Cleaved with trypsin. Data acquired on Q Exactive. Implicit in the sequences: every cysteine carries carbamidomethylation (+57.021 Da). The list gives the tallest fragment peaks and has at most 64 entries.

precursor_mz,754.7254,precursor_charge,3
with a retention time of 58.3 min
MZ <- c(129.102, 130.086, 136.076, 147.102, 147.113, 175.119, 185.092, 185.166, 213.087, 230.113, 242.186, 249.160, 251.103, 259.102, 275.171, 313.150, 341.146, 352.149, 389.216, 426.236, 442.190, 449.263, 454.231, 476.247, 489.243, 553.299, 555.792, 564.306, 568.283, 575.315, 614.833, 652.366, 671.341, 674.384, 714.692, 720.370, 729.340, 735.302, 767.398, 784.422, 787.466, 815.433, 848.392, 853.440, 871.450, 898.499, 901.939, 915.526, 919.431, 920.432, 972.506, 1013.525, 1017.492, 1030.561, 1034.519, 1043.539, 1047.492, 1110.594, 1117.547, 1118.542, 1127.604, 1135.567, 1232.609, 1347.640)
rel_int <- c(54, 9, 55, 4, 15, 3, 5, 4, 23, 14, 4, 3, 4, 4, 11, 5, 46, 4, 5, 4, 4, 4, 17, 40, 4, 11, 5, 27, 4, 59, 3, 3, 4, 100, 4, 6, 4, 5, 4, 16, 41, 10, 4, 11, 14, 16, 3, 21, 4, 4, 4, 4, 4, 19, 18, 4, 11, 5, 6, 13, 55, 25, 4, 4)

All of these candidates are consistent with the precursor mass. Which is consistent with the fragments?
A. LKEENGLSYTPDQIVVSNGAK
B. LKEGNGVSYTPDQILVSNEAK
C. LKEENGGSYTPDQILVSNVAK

A, namely LKEENGLSYTPDQIVVSNGAK. The b and y ions that match come to 21 for A, 2 for B and 3 for C.

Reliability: secure, 99%
Interpreted peaks: {"y1": 147.113, "y3": 275.171, "y4": 389.216, "y5": 476.247, "y6": 575.315, "y7": 674.384, "y8": 787.466, "y9": 915.526, "y10": 1030.561, "y11": 1127.604, "y11^2": 564.306, "y12^2": 614.833, "b2": 242.186, "b6": 671.341, "b7": 784.422, "b8": 871.450, "b9": 1034.519, "b10": 1135.567, "b10^2": 568.283, "b11": 1232.609, "b12": 1347.640, "y1-H2O": 129.102, "y1-NH3": 130.086, "y5-NH3^2": 230.113, "y9-NH3": 898.499, "y9-H2O^2": 449.263, "y10-NH3": 1013.525, "y11-NH3": 1110.594, "y11-NH3^2": 555.792, "b7-NH3": 767.398, "b8-H2O": 853.440, "b9-NH3": 1017.492, "b10-H2O": 1117.547, "b10-NH3": 1118.542, "b13-H2O^2": 729.340, "int. PD-CO": 185.092, "int. PD": 213.087, "int. SY": 251.103, "int. SNG": 259.102, "int. PDQ": 341.146, "int. SYT": 352.149, "int. TPDQ": 442.190, "int. PDQI": 454.231, "int. PDQIV": 553.299, "int. PDQIVV": 652.366, "imm(Y)": 136.076}